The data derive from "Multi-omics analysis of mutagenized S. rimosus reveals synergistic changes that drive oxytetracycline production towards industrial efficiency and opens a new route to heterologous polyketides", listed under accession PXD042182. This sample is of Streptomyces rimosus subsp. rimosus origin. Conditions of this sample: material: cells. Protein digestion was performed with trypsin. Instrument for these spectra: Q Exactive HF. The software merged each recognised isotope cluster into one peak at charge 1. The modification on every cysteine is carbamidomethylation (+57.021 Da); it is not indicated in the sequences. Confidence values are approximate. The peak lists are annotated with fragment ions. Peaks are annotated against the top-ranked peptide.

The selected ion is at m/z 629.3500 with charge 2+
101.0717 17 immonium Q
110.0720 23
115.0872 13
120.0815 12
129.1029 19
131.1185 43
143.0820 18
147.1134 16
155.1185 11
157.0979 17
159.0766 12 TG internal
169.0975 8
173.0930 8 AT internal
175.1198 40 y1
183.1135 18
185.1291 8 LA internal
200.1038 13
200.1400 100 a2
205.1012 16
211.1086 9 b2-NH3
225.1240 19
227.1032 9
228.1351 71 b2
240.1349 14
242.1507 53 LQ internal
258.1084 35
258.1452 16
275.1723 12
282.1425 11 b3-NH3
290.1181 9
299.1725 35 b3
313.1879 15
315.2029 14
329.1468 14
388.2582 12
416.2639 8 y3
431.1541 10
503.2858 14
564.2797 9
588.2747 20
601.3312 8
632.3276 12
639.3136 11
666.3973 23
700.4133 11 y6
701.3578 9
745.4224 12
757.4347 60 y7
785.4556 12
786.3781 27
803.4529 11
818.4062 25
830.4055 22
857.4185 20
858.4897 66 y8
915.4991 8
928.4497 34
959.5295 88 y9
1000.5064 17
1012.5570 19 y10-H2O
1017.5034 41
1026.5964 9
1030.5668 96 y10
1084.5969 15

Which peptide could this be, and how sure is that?
1. NLATTGGNLLQR, 0.99

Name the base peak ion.
The peak at m/z 200.1400 is the ion a2, which here means the first 2 residues (NL), charge 1+, minus CO.

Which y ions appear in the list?
y1, y3, y6, y7, y8, y9 and y10.